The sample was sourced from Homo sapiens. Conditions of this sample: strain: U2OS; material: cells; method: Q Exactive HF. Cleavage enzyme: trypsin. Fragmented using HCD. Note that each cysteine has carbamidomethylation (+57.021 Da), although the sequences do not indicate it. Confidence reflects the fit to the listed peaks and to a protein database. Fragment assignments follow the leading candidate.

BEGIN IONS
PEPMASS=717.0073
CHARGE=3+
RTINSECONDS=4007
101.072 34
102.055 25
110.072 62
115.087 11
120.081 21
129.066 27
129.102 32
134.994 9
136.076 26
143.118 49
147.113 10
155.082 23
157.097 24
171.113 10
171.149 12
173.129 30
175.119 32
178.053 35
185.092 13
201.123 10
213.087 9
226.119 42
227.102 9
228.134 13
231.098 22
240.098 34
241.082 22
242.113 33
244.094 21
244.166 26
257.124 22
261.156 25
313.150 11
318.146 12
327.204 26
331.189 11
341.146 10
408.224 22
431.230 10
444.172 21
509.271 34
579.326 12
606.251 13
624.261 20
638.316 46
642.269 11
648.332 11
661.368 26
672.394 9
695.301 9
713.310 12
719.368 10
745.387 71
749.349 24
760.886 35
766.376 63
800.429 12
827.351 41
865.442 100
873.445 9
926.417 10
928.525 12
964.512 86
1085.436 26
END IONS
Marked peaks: y1 at 147.11, y2 at 261.16, y3 at 408.22, y4 at 509.27, y5 at 638.32, y6 at 766.38, y7 at 865.44, y8 at 964.51, b6 at 642.27, b7 at 713.31, b10 at 1085.44, y1-H2O at 129.10, y6-NH3 at 749.35, b2-H2O at 241.08, b6-H2O at 624.26, b7-H2O at 695.30, a1 at 102.06, a2 at 231.10, internal PQS at 313.15, internal VVQ at 327.20, internal AEQD at 444.17, imm(Q) at 101.07, imm(F) at 120.08
Candidates, best first:
- EEPQSAAEQDVVVQETFNK picked at isotope +1 [85%]
- EEPQSAAEQ[Deamidated]DVVVQETFNK [5%]
Calculated mass: 2147.0019 Da
From protein: PR domain zinc finger protein 2 (PRDM2, Q13029)
Order taken from the database: E1-A6, E8-D10